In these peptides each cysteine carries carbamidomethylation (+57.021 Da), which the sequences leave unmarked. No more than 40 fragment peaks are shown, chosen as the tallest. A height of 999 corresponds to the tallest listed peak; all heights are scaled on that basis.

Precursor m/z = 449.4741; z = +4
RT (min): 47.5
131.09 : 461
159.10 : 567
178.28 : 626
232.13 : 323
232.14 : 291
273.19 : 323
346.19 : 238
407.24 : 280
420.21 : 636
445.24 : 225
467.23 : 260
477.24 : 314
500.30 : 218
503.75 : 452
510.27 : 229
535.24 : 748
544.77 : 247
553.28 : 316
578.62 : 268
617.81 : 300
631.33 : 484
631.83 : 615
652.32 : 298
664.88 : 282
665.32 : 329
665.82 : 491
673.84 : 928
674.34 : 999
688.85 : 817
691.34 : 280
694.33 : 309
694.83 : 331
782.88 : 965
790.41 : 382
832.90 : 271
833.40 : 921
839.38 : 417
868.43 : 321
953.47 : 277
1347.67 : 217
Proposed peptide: VDSTDRVYFVNHNTK
ID confidence: 99%
Not ruled out: none close
Chemical formula: C78H119N23O26 | Theoretical neutral mass: 1793.8697 Da | Precursor error: -1.3 ppm | Backbone bonds with an ion: 9 of 14 | From protein: NEDD4-like E3 ubiquitin-protein ligase WWP1 (Wwp1, Q8BZZ3) | Residues: 462-476 | Protein's organism: Mus musculus | Precursor neutral mass: 1793.867 Da
Peak identities: z1 131.09 | c2 232.13 | z2 232.14 | z3 346.19 | c4 420.21 | c8²⁺ 477.24 | z8²⁺ 503.75 | c5 535.24 | z9²⁺ 553.28 | z10²⁺ 631.33 | z10²⁺ M+1 631.83 | z11²⁺ 688.85 | c6 691.34 | c13²⁺ 782.88 | c7 790.41 | c14²⁺ 833.40 | c8 953.47

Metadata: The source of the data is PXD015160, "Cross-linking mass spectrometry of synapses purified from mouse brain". Sampled organism(s): Mus musculus. Synaptosomes cross-linked with 1 mM DSSO, urea denaturation, DTT/iodoacetamide, Lys-C and trypsin digestion, C18 desalting, SCX fractionation; C18 reversed-phase LC, Orbitrap Fusion CID-MS2-MS3-ETD-MS2. Conditions of this sample: material: hippocampal synaptosomes; treatment: DSSO cross-linking. Digestion protease: trypsin. Spectra were acquired by ETD fragmentation; the instrument was LTQ Orbitrap.